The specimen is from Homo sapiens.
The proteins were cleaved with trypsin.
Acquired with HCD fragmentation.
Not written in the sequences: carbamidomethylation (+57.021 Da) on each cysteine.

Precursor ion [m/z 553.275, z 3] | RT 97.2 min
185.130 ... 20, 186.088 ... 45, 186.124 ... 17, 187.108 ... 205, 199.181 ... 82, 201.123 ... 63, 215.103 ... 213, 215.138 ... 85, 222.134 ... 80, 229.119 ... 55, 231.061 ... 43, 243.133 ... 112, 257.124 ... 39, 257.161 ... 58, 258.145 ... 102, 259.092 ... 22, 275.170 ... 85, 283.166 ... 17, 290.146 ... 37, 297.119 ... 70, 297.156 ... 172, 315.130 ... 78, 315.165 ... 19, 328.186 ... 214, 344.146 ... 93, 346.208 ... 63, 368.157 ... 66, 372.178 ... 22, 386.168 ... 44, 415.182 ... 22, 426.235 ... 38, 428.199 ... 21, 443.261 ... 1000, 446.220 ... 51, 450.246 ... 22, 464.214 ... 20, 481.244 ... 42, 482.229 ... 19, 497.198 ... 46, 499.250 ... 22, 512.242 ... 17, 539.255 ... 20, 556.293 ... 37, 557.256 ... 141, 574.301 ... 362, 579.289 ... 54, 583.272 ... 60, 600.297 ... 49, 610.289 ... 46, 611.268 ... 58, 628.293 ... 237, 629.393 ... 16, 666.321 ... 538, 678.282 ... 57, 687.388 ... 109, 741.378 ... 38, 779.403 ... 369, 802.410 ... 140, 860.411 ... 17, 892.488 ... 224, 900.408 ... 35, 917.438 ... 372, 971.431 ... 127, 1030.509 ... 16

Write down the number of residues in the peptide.
Length: 15 residues.

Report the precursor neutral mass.
With 1.00728 as the proton mass, (m/z − 1.00728) × 3 = 1656.803 Da.

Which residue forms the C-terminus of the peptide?
Lysine, symbol K.

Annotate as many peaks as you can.
int AI = 185.130 | int GQ = 186.088 | int ID-CO = 201.123 | a2 = 215.138 | y4^2 = 222.134 | int ID = 229.119 | int DD = 231.061 | b2 = 243.133 | int GQA = 257.124 | y2-H2O = 257.161 | y2-NH3 = 258.145 | int EQ[Deamidated] = 259.092 | y2 = 275.170 | int PAQ = 297.156 | int Q[Deamidated]GQ = 315.130 | int IDD = 344.146 | y3 = 346.208 | b3 = 372.178 | int Q[Deamidated]GQA = 386.168 | int AIDD = 415.182 | y4-NH3 = 426.235 | y4 = 443.261 | b5 = 557.256 | y5 = 574.301 | a6 = 600.297 | b6-H2O = 610.289 | b6-NH3 = 611.268 | b6 = 628.293 | y6 = 687.388 | b7 = 741.378 | y7 = 802.410 | y8-NH3 = 900.408 | y8 = 917.438 | b9 = 971.431

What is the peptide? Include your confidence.
1. LEQ[Deamidated]GQAIDDLMPAQK | 90%
2. LEQGQ[Deamidated]AIDDLMPAQK | 10%
The site of the modification is ambiguous.

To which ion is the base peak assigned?
m/z 443.261 corresponds to y4, i.e. the last 4 residues (PAQK), charge 1+.

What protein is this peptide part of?
Creatine kinase B-type (CKB, P12277), residues 367 to 381.

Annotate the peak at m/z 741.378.
The ion b7 accounts for m/z 741.378: the first 7 residues (LEQGQAI), charge 1+.